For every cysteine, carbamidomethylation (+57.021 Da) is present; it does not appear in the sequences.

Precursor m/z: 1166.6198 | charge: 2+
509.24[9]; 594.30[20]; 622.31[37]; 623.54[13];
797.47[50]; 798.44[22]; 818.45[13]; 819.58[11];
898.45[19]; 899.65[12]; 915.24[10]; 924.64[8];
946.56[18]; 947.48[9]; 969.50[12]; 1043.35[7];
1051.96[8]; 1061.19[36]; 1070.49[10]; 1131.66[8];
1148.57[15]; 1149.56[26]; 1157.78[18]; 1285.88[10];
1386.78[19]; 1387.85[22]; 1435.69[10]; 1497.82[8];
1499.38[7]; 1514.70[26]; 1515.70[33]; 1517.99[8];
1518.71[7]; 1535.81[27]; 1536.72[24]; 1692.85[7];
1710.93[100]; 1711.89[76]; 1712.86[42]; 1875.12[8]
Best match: VISQGHPVQTQSTATPAGLAVNR
Match probability: 0.90
Alternative assignments: nothing close
Modifications: none; Molecular formula: C99H166N32O33; Theoretical neutral mass: 2331.2295 Da; Bond coverage: 9 of 22; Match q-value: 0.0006; Source protein: Lipoprotein (MXAN_7199, Q1CWB1); Position in protein: 212-234; Precursor neutral mass: 2331.225 Da
Peak labels: y8 at 797.47, y9 at 898.45, y10 at 969.50, y11 at 1070.49, y13 at 1285.88, y14 at 1386.78, y15 at 1514.70, y17 at 1710.93, y18++ at 924.64, b6 at 622.31, b8 at 818.45, b9 at 946.56, b15 at 1535.81, y15-NH3 at 1497.82, y17-H2O at 1692.85, b15-NH3 at 1518.71, a6 at 594.30, prec-H2O++ at 1157.78, y8 isotope at 798.44, b9 isotope at 947.48, b15 isotope at 1536.72, y17 isotope at 1711.89

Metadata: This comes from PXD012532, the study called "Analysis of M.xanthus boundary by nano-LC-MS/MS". organism=Myxococcus xanthus DK 1622. Recorded for this sample: strain: DK1622; material: colony cells from interaction zone; medium: CTT agar (1.5%); pairing: wild type with wild type (non-boundary); genotype: wild type. Protease used: trypsin. The fragmentation method was CID, and the measurements were made on LTQ Orbitrap Velos. Fragment m/z values are accurate only to about 0.5.